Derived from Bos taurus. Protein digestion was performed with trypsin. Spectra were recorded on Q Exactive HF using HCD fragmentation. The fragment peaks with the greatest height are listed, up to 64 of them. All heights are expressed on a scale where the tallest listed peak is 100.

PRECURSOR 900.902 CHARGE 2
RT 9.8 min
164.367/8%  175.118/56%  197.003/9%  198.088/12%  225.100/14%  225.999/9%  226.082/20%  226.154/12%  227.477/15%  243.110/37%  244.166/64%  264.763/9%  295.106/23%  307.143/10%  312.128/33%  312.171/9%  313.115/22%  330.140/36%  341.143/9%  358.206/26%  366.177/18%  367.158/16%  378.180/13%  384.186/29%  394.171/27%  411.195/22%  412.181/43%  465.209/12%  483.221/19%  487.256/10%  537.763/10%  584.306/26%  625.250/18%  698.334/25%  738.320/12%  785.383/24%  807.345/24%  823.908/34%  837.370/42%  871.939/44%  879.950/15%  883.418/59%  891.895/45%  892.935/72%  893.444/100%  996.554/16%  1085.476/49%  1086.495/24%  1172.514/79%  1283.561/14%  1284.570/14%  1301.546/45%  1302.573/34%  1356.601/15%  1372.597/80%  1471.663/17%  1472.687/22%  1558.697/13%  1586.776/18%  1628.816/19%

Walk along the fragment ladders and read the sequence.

The precursor ion at m/z 900.902 carries charge 2+, so its neutral mass is 1799.789 Da.

y fragments, read from the C-terminus, starting with one water and one proton (19.018):
y2 244.166: +225.148 = a mass that would fit K + P
y3 358.206: +114.040 = N
y4 487.256: +129.050 = E
y5 584.306: +97.050 = P
y(n) 698.334: +114.028 = perhaps N, or G + G
y(n) 785.383: +87.049 = S
y(n) 1085.476: +300.093 = an open gap
y(n) 1172.514: +87.038 = S
y(n) 1301.546: +129.032 = E
y(n) 1372.597: +71.051 = A
y(n) 1471.663: +99.066 = V
y(n) 1558.697: +87.034 = S
Interval from the last y ion to the full peptide (MH+): 242.10 = a mass that would fit N + Q

b ions, from the N-terminus, starting at a proton (1.007):
b2 243.110: +242.103 = a mass that would fit N + Q
b3 330.140: +87.030 = S

Result: [242.103]SVAES[300.093]S[114.028]PEN[225.148], incomplete where a mass is shown.

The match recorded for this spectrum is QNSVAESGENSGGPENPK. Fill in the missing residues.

242.103: QN, 242.102 by calculation
300.093: GEN, 300.107 by calculation
114.028: GG, 114.043 by calculation
225.148: PK, 225.148 by calculation
The whole peptide comes to 1799.792 Da, against 1799.789 measured.

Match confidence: secure, 99%
Annotated peaks:
225.100	b2-H2O+
226.082	b2-NH3+
226.154	y2-H2O+
243.110	b2+
244.166	y2+
312.128	b3-H2O+
313.115	b3-NH3+
330.140	b3+
341.143	internal-PEN
358.206	y3+
411.195	b4-H2O+
412.181	b4-NH3+
483.221	b5-NH3+
487.256	y4+
584.306	y5+
698.334	y7+
785.383	y8+
891.895	prec-H2O++
1085.476	y11+
1172.514	y12+
1283.561	y13-H2O+
1284.570	y13-H2O+ M+1
1301.546	y13+
1372.597	y14+
1471.663	y15+
1558.697	y16+